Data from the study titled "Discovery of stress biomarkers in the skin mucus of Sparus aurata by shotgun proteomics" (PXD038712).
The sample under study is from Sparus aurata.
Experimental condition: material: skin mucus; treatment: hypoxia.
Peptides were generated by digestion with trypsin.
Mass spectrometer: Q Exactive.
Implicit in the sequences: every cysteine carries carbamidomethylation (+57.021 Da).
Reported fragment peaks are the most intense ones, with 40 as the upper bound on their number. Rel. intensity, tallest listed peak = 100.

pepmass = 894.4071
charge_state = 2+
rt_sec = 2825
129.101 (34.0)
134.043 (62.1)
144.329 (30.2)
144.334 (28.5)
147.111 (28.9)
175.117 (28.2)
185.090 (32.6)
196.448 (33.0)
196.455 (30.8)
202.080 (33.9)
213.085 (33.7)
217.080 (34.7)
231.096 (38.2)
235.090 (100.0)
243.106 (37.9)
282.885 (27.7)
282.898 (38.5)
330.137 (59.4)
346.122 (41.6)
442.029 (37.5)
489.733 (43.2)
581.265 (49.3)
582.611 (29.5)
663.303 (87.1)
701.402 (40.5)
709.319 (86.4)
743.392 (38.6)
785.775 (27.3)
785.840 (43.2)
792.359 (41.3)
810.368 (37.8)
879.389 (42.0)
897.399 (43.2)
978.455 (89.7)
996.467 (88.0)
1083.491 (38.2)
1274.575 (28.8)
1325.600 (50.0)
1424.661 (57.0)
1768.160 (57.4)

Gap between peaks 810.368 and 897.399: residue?
Observed 87.031, residue mass 87.032, matched to serine (S).

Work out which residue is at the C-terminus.
Aspartate, written D.

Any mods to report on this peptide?
The answer is no.

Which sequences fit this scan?
HTDNLQTSVSNQVETD [0.99]

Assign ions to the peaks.
y1 (134.043), internal SN (202.080), internal ET-H2O (213.085), y2-H2O (217.080), internal ET (231.096), y2 (235.090), internal NQ (243.106), internal SNQ (330.137), y3-H2O (346.122), b9-H2O++ (489.733), b5 (581.265), b12++ (663.303), b6 (709.319), b7-H2O (792.359), b7 (810.368), b8-H2O (879.389), b8 (897.399), b9-H2O (978.455), b9 (996.467), b10 (1083.491), b12 (1325.600), b13 (1424.661)

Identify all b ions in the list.
b5, b6, b7, b8, b9, b10, b12 and b13.